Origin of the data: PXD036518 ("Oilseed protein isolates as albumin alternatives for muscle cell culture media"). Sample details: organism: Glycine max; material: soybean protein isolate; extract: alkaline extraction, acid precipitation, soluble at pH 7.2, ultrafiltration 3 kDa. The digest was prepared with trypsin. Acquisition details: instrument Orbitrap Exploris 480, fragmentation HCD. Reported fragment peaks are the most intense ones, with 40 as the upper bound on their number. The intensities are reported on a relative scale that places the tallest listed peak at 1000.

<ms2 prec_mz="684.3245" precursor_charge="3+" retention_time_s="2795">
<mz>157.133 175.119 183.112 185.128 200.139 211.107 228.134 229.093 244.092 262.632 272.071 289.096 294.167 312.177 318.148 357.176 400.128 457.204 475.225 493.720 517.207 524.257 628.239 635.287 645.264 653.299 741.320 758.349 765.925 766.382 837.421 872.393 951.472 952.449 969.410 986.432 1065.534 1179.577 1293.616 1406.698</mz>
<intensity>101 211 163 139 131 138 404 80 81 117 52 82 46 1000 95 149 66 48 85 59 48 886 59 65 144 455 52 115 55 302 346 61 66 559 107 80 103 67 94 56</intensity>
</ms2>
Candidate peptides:
* LNEC[+57.0215]QLNNLN[+0.9840]ALEPDHR (prob. 99%)
Elemental formula: C84H135N27O31S; Mass error: -1.0 ppm; Intensity explained: 92%; Bonds covered: 14 of 16; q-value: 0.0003; Neutral mass: 2049.952 Da; Order taken from the database: L1-N2, P14-D15
Labelled peaks: internal AL-CO = 157.133, y1 = 175.119, internal AL = 185.128, a2 = 200.139, b2-NH3 = 211.107, b2 = 228.134, internal NN = 229.093, internal NE = 244.092, y4(2+) = 262.632, internal C[+57.0215]Q = 289.096, y2-H2O = 294.167, y2 = 312.177, y5-H2O(2+) = 318.148, b3 = 357.176, internal NNLN[+0.9840] = 457.204, b4 = 517.207, y4 = 524.257, b5-NH3 = 628.239, y5-H2O = 635.287, b5 = 645.264, y5 = 653.299, b6-NH3 = 741.320, b6 = 758.349, y6 = 766.382, y7 = 837.421, b7 = 872.393, y8 = 952.449, b8-NH3 = 969.410, b8 = 986.432, y9 = 1065.534, y10 = 1179.577, y11 = 1293.616, y12 = 1406.698